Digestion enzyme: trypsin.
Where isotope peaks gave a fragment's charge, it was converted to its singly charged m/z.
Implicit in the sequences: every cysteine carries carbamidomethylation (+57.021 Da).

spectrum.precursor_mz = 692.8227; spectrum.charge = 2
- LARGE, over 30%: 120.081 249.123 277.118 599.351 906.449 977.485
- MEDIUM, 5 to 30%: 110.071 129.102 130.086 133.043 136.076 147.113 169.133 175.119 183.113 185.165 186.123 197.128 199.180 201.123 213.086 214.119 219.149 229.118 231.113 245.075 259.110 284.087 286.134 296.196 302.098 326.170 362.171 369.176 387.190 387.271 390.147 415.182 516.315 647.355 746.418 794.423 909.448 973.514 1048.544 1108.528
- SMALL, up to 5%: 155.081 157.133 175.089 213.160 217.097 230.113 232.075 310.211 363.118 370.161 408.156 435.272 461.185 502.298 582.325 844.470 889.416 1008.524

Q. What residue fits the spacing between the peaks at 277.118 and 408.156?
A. Spacing 131.038 -> methionine (M), residue mass 131.040.

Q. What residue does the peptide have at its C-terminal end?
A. R, that is, arginine.

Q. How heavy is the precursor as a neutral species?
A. With 1.00728 as the proton mass, (m/z − 1.00728) × 2 = 1383.631 Da.

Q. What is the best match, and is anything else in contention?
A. EFMACFPDIVR (confidence 99%)

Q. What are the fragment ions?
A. {"Imm-F": 120.081, "Imm-C(cam)": 133.043, "y1": 175.119, "internal IV-28": 185.165, "internal DI-28": 201.123, "internal PD": 213.086, "internal IV": 213.160, "internal DI": 229.118, "internal AC": 232.075, "a2": 249.123, "b2-18": 259.110, "b2": 277.118, "internal PDI": 326.170, "internal MAC": 363.118, "y3": 387.271, "b3-18": 390.147, "b3": 408.156, "b4-18": 461.185, "y4": 502.298, "y5-17": 582.325, "y5": 599.351, "y6": 746.418, "y7-17": 889.416, "y7": 906.449, "y8": 977.485, "y9": 1108.528}